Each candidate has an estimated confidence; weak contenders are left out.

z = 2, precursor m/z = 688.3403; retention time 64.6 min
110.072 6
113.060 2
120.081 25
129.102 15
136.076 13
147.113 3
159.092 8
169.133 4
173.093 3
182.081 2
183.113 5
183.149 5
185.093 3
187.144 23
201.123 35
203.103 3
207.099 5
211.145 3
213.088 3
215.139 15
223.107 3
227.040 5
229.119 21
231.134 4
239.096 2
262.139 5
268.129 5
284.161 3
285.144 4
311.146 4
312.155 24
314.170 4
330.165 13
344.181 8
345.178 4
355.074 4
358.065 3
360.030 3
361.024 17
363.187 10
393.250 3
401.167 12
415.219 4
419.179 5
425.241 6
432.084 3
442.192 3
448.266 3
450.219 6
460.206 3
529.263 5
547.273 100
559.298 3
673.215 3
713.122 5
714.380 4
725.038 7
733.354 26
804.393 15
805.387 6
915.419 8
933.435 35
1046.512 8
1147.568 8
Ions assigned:
- 147.113: y1 +K
- 262.139: y2 +D
- 363.187: y3 +T
- 450.219: y4 +S
- 547.273: y5 +P
- 733.354: y6 +W
- 804.393: y7 +A
- 933.435: y8 +E
- 1046.512: y9 +L
- 1147.568: y10 +T
- 229.119: b2 +DL
- 330.165: b3 +T
- 129.102: y1-H2O
- 345.178: y3-H2O
- 529.263: y5-H2O
- 915.419: y8-H2O
- 312.155: b3-H2O
- 425.241: b4-H2O
- 201.123: a2
- 185.093: internal PS
- 187.144: internal LT-CO
- 215.139: internal LT
- 314.170: internal LEA
- 344.181: internal TLE
- 401.167: internal PSTD
- 415.219: internal TLEA
- 159.092: imm. W
Peptide candidates:
  DLTLEAWPSTDK (99%)
Monoisotopic mass: 1374.6667 Da
Bonds covered: 10 of 11

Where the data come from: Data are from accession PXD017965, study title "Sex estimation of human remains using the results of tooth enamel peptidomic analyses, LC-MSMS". The sample was taken from Homo sapiens. The sample: material: tooth enamel (archaeological remains). The peptides were measured without protease digestion. Run on Q Exactive.